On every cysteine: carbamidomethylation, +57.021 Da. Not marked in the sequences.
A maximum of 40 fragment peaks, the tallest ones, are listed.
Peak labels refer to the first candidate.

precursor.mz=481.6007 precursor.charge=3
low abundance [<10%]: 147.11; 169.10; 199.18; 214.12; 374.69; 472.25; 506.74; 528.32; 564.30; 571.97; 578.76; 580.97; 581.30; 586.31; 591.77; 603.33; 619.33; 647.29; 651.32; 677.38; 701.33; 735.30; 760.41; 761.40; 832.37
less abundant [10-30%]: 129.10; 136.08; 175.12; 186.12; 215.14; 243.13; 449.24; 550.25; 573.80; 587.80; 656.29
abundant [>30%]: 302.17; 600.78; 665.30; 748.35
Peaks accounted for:
147.11,y1
619.33,y5
528.32,b5
129.10,y1-18
449.24,y8-18(2+)
Assignment: KLSQAPAQELETK
Estimated confidence: 90%
Lower-ranked matches: none
PTMs: none; Mass error: +1.8 ppm; Explained intensity: 8%; Cleavages seen: 3 of 12; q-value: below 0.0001; Precursor neutral mass: 1441.780 Da; Order not fixed by the main ion series: K1-A5, P6-Q8, E9-T12

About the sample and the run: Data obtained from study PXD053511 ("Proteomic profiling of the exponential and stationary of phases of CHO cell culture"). The biological source of the sample is Cricetulus griseus. A non-antibody-producing CHO-K1GS cell line was grown in shake flasks to compare the proteome of exponential and stationary growth phases. Cells were harvested at 96 h (exponential, n = 4 flasks) and at 168 h (stationary, n = 4 flasks) after seeding. Sample details: strain: CHO-K1GS (non-antibody producing); material: cell pellet; medium: CD FortiCHO with 4 mM L-glutamine; treatment: cycloheximide before harvest; dose: 100 µg/ml for 5 min; time: 96 h (exponential phase). The protein sample was treated with trypsin for digestion. MS2 spectra: HCD, acquired on Orbitrap Eclipse.